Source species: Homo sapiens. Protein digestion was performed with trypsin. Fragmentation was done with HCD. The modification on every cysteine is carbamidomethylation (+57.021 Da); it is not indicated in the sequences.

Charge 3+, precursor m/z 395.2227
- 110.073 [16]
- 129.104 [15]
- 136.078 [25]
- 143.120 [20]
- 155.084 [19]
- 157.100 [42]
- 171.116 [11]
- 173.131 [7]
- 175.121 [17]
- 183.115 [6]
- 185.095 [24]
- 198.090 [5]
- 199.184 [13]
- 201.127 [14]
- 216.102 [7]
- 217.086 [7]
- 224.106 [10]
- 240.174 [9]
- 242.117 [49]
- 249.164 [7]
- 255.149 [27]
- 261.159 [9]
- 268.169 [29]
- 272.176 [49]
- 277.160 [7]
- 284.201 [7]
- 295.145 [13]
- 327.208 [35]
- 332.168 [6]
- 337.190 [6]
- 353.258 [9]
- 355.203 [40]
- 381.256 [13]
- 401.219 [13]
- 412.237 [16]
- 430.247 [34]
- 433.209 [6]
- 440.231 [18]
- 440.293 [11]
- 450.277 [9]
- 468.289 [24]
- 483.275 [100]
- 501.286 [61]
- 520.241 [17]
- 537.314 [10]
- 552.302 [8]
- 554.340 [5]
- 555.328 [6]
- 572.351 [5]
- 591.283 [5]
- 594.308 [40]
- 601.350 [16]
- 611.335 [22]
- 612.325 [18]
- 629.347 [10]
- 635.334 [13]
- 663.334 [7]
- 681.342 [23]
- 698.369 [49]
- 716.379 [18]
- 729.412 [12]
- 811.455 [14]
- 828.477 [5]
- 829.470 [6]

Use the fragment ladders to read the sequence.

The precursor at m/z 395.2227, charge 3+, has a neutral mass of 1182.646 Da.

From the C-terminus, the y series, with water plus one proton (19.018) as its origin:
y1 175.121: +156.103 = R
y2 272.176: +97.055 = P
y4 430.247: +158.071 = a gap (could be A + S, or G + T, in either order)
y5 501.286: +71.039 = A
y6 629.347: +128.061 = Q
y7 716.379: +87.032 = S
y8 829.470: +113.091 = L/I
From the last y ion up to MH+: 354.18 = residues left unassigned

With a proton (1.007) as the starting point, the b ladder from the N-terminus reads:
b2 185.095: +184.088 = a gap (could be P + S, in either order)
b3 242.117: +57.022 = G
b4 355.203: +113.086 = L/I
b5 468.289: +113.086 = L/I

That gives {184.088}GLLSQA{158.071}PR; these steps do not settle the rest. Mass does not tell L from I, so L stands for either.

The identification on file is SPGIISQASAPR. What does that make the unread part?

The gap of 184.088 is SP, calculated 184.085.
The gap of 158.071 is SA, calculated 158.069.
Total: 1182.636 Da calculated, 1182.646 Da from the precursor.

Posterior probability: 0.99
Peak assignments:
175.121 y(1)
272.176 y(2)
430.247 y(4)
501.286 y(5)
629.347 y(6)
716.379 y(7)
829.470 y(8)
185.095 b(2)
242.117 b(3)
355.203 b(4)
468.289 b(5)
255.149 y(2)-NH3
412.237 y(4)-H2O
483.275 y(5)-H2O
611.335 y(6)-H2O
612.325 y(6)-NH3
698.369 y(7)-H2O
811.455 y(8)-H2O
224.106 b(3)-H2O
337.190 b(4)-H2O
450.277 b(5)-H2O
537.314 b(6)-H2O
157.100 a(2)
327.208 a(4)
440.293 a(5)
143.120 int GI-CO
155.084 int PG
171.116 int GI
173.131 int IS-CO
183.115 int IS-H2O
198.090 int SQ-H2O
201.127 int IS
216.102 int SQ
268.169 int PGI
284.201 int GII
381.256 int PGII